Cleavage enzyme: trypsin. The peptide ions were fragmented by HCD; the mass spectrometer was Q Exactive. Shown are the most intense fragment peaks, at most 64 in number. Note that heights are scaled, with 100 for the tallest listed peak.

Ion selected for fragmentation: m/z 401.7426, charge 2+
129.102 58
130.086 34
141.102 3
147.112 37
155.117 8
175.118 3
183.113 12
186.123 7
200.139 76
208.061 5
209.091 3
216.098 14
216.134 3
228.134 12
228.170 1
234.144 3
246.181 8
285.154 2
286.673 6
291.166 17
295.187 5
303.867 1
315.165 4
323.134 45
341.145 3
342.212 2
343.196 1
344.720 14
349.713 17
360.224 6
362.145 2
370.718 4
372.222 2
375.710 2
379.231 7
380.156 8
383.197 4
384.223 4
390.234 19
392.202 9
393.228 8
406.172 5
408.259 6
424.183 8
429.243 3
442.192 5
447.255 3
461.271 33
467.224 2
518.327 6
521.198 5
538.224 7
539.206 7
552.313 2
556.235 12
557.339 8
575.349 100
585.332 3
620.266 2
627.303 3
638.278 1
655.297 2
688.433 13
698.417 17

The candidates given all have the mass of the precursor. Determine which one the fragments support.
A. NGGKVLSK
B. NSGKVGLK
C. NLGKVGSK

The answer is C. In terms of matched b and y ions, the counts are 4 for A, 3 for B and 10 for C.

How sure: 0.99
Peak labels: y6 (575.349), a2 (200.139), y1-H2O (129.102), y1 (147.112), y1-NH3 (130.086), y4 (390.234), y3 (291.166), y7++ (344.720), y7 (688.433), b2 (228.134), precursor-NH3++ (393.228), y6-H2O (557.339), int. GK (186.123), y5 (518.327), y2 (234.144), y2-H2O (216.134), int. GKVG (342.212), y4-H2O (372.222), b6-NH3 (552.313), b3 (285.154), int. KV (228.170)